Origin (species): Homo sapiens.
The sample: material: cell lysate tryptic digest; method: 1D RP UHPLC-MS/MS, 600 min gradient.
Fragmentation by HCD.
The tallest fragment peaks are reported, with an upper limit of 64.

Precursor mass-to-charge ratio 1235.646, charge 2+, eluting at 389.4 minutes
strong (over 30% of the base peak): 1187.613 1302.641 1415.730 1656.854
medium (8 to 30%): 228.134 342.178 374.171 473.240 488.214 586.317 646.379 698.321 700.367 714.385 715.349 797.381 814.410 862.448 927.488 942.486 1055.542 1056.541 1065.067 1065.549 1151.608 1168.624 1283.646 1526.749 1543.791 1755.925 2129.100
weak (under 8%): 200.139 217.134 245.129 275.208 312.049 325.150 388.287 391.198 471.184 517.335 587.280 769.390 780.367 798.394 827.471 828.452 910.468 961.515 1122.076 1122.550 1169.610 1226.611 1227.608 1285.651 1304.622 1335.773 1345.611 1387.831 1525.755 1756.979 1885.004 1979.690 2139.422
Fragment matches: 275.208 y2, 388.287 y3, 517.335 y4, 646.379 y5, 862.448 y7, 961.515 y8, 1187.613 y10, 1302.641 y11, 1415.730 y12, 1543.791 y13, 1656.854 y14, 1755.925 y15, 1885.004 y16, 2129.100 y18, 1065.067 y18++, 1122.076 y19++, 228.134 b2, 342.178 b3, 715.349 b6, 814.410 b7, 927.488 b8, 1055.542 b9, 1168.624 b10, 1283.646 b11, 1169.610 y10-H2O, 1525.755 y13-H2O, 1526.749 y13-NH3, 1056.541 y18-NH3++, 325.150 b3-NH3, 698.321 b6-NH3, 797.381 b7-NH3, 910.468 b8-NH3, 1151.608 b10-NH3, 200.139 a2, 1226.611 precursor-H2O++, 217.134 int(PF-CO), 245.129 int(PF), 374.171 int(PFE), 473.240 int(PFEV), 488.214 int(NPFE), 714.385 int(PFEVLQ)
Best candidate: NLNPFEVLQIDPEVTDEEIKK
How sure: 99%
PTMs: none; Molecular formula: C110H176N26O38; Calculated monoisotopic mass: 2469.2639 Da; Explained intensity: 81%; Backbone bonds with an ion: 15 of 20; Protein: DnaJ homolog subfamily C member 8 (DNAJC8, O75937); Residues: 55-75; Order taken from the database: N1-L2, P4-F5, P12-E13, T15-D16